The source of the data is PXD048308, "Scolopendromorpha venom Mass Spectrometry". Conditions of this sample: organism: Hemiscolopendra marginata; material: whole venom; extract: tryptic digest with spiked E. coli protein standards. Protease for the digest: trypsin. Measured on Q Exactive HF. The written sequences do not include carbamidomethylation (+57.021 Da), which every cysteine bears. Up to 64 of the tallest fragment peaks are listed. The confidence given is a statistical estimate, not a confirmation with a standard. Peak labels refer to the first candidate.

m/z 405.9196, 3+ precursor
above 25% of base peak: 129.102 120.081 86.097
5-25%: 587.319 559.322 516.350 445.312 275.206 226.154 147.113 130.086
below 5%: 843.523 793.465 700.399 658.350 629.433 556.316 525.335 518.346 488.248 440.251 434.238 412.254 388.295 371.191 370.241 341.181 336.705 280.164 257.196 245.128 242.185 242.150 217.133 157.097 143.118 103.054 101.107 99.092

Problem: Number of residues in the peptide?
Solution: Length: 11 residues.

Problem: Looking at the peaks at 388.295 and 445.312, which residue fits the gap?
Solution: Observed difference: 57.017. Matching residue: glycine (G). Residue mass: 57.021.

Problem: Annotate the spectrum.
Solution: 147.113 is y1 +K, 275.206 is y2 +K, 388.295 is y3 +L, 445.312 is y4 +G, 516.350 is y5 +A, 629.433 is y6 +L, 843.523 is y8 +DV, 245.128 is b2 +FP, 488.248 is b4 +KD, 587.319 is b5 +V, 700.399 is b6 +L, 129.102 is y1-H2O, 130.086 is y1-NH3, 257.196 is y2-H2O, 217.133 is a2, 559.322 is a5, 226.154 is internal-PK, 242.150 is internal-LAG, 242.185 is internal-LK, 341.181 is internal-PKD, 440.251 is internal-PKDV, 86.097 is imm L/I, 101.107 is imm K, 120.081 is imm F

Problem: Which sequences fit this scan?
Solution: FPKDVLAGLKK (confidence 99%)

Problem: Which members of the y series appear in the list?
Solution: y1, y2, y3, y4, y5, y6 and y8.

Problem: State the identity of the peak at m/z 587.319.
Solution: Ion: b5. m/z: 587.319. Corresponds to the first 5 residues (FPKDV), charge 1+.